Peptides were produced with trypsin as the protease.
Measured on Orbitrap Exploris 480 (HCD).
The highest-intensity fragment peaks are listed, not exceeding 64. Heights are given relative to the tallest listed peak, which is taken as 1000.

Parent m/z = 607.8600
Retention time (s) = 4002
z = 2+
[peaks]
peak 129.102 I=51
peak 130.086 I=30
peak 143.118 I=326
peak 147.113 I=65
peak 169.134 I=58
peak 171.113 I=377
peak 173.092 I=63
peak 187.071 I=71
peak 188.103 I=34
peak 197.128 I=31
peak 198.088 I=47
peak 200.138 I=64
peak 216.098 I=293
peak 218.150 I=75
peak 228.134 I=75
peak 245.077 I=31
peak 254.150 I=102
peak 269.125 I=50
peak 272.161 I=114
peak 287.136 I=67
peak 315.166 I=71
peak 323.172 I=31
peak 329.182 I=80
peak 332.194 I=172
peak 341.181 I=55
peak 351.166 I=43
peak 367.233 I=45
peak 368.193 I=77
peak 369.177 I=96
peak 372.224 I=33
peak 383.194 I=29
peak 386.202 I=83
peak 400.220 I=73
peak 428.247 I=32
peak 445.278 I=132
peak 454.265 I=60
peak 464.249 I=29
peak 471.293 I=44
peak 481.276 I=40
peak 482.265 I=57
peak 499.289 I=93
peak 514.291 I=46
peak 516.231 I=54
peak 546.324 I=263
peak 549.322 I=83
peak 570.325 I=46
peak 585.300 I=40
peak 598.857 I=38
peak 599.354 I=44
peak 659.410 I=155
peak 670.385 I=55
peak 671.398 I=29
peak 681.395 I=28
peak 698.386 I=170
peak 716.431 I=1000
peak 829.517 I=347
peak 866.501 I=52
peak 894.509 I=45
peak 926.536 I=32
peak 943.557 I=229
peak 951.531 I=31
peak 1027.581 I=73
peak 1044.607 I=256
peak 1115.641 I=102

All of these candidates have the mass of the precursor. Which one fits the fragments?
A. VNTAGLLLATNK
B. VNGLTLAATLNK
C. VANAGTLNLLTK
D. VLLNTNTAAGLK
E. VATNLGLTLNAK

The answer is VATNLGLTLNAK, option E.

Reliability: 99%
Ion assignments: 147.113 y1, 218.150 y2, 332.194 y3, 445.278 y4, 546.324 y5, 659.410 y6, 716.431 y7, 829.517 y8, 943.557 y9, 1044.607 y10, 1115.641 y11, 171.113 b2, 272.161 b3, 386.202 b4, 499.289 b5, 129.102 y1-H2O, 130.086 y1-NH3, 200.138 y2-H2O, 315.166 y3-NH3, 428.247 y4-NH3, 926.536 y9-NH3, 1027.581 y10-NH3, 514.291 y10-NH3 2+, 549.322 y11-H2O 2+, 254.150 b3-H2O, 368.193 b4-H2O, 369.177 b4-NH3, 481.276 b5-H2O, 482.265 b5-NH3, 866.501 b9-NH3, 143.118 a2, 471.293 a5, 598.857 parent-H2O 2+, 173.092 AT internal, 188.103 TN-CO internal, 198.088 TN-H2O internal, 216.098 TN internal, 228.134 NL internal, 269.125 ATN-H2O internal, 287.136 ATN internal, 329.182 TNL internal, 400.220 ATNL internal, 599.354 parent-H2O 2+ isotope